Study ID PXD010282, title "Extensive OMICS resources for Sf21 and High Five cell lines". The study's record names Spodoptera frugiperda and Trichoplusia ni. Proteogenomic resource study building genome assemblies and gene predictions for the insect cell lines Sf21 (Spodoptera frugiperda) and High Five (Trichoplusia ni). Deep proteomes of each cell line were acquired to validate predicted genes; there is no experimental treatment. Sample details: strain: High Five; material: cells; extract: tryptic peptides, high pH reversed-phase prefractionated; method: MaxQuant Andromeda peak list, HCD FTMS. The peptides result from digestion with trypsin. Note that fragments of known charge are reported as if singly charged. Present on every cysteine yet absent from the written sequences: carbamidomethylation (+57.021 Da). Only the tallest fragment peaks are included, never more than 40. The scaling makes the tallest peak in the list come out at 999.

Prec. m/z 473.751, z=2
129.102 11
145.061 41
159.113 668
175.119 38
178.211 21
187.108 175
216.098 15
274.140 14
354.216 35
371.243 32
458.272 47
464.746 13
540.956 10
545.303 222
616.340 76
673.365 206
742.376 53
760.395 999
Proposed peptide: SVSGASSPVR, very high, 99%
Mods: none | Matched intensity: 98% | Species: Trichoplusia ni | Order not shown by the fragments: S1-V2, P8-V9
What each peak is: 145.061 = internal SG | 159.113 = a2 | 175.119 = y1 | 187.108 = b2 | 216.098 = internal SGA | 274.140 = b3 | 354.216 = y3-NH3 | 371.243 = y3 | 458.272 = y4 | 464.746 = precursor-H2O++ | 545.303 = y5 | 616.340 = y6 | 673.365 = y7 | 742.376 = y8-H2O | 760.395 = y8